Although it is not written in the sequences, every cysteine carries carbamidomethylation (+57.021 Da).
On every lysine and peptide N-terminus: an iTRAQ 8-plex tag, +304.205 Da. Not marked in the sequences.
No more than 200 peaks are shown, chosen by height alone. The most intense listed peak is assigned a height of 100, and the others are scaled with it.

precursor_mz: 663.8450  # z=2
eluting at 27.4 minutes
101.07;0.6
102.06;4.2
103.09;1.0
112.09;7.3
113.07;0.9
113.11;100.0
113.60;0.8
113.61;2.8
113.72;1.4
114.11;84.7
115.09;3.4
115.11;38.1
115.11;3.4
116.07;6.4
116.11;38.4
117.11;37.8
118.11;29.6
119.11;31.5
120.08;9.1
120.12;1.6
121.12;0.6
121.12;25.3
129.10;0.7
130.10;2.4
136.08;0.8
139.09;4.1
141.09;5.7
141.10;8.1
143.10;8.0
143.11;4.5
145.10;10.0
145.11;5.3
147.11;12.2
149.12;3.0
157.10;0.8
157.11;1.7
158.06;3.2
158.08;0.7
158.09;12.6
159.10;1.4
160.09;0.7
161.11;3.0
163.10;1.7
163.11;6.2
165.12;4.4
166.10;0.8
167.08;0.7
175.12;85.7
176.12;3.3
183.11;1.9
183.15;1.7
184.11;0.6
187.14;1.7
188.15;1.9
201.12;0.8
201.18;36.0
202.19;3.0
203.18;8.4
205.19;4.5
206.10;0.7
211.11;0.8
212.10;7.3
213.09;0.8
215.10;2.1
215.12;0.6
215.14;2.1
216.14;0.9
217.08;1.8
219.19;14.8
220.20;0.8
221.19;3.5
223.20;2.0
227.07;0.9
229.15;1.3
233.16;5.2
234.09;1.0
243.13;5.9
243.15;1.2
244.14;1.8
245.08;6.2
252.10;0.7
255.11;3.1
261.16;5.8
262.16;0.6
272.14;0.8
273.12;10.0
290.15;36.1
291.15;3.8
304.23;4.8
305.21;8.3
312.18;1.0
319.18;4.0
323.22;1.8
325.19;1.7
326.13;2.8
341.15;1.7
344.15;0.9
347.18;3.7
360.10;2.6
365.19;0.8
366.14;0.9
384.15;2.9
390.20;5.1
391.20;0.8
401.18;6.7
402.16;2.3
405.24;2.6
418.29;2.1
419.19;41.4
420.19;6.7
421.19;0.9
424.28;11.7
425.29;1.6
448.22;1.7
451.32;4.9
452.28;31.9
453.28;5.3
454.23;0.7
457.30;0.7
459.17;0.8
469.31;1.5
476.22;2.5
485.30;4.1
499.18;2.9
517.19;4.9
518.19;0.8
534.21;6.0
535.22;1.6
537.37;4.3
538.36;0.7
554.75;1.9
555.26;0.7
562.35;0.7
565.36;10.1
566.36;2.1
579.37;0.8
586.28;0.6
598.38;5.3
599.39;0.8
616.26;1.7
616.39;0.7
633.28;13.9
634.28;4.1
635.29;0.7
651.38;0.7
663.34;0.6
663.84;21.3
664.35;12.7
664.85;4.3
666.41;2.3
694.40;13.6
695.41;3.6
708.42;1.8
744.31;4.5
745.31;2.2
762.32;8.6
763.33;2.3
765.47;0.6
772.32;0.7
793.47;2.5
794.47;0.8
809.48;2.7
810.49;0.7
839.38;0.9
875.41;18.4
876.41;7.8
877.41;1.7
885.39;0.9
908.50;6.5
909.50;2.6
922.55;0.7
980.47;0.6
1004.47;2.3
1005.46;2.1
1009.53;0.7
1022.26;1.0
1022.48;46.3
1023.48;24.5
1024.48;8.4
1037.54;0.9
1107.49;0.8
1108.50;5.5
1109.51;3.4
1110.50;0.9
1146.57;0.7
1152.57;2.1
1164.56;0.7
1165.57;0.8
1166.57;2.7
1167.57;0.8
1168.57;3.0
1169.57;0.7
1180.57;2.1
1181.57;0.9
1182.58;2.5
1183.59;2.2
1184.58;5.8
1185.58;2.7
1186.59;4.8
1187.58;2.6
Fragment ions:
113.11: reporter
175.12: y(1)
114.11: reporter
419.19: y(3)
116.11: reporter
115.11: reporter
117.11: reporter
290.15: y(2)
452.28: b(1)
119.11: reporter
118.11: reporter
121.12: reporter
663.84: precursor 2+
875.41: y(7)
633.28: y(5)
694.40: b(3)
664.35: precursor 2+ iso1
158.09: y(1)-NH3
424.28: a(1)
565.36: b(2)
273.12: y(2)-NH3
762.32: y(6)
305.21: cleaved tag
876.41: y(7) iso1
112.09: imm. R-NH3
420.19: y(3) iso1
401.18: y(3)-H2O
908.50: b(5)
245.08: internal DE
534.21: y(4)
243.13: internal LE
453.28: b(1) iso1
517.19: y(4)-NH3
744.31: y(6)-H2O
664.85: precursor 2+ iso2
537.37: a(2)
102.06: imm. E
634.28: y(5) iso1
291.15: y(2) iso1
695.41: b(3) iso1
115.11: reporter
176.12: y(1) iso1
326.13: internal EVD-H2O
360.10: internal DED
909.50: b(5) iso1
793.47: b(4)
666.41: a(3)
402.16: y(3)-NH3
763.33: y(6) iso1
745.31: y(6)-H2O iso1
215.10: internal VD
215.14: internal LE-CO
1152.57: b(7)
566.36: b(2) iso1
244.14: internal LE iso1
217.08: internal DE-CO
157.11: y(1)-H2O
877.41: y(7) iso2
616.26: y(5)-NH3
425.29: a(1) iso1
535.22: y(4) iso1
120.12: reporter
421.19: y(3) iso2
227.07: internal DE-H2O
344.15: internal EVD
1037.54: b(6)
459.17: internal VDED
794.47: b(4) iso1
272.14: y(2)-H2O
518.19: y(4)-NH3 iso1
635.29: y(5) iso2
121.12: reporter
Plausible peptides:
1. FLEVDEDR - 0.99
Formula: C51[13C]7H91N14[15N]O20; Calculated mass: 1325.6770 Da; Error: -1.2 ppm; Explained intensity: 67%; Backbone bonds with an ion: 7 of 7; Protein: 30S ribosomal protein S1 (rps1, B0JTB0); Residues: 168-175; Organism: Microcystis aeruginosa; Measured neutral mass: 1325.675 Da

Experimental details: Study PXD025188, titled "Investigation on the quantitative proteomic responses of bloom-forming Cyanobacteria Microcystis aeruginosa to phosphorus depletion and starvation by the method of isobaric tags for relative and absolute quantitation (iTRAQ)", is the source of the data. Sample species: Microcystis aeruginosa. Experimental condition: strain: FACHB-905; material: cells; medium: BG-11 with varied phosphorus; time: 7 days; mixed conditions: phosphorus 5.4 mg/L (2 replicates), 0.054 mg/L (3 replicates), 0 mg/L (3 replicates); fraction: SCX fraction 5. Cleaved with trypsin. Instrument: Q Exactive HF, HCD.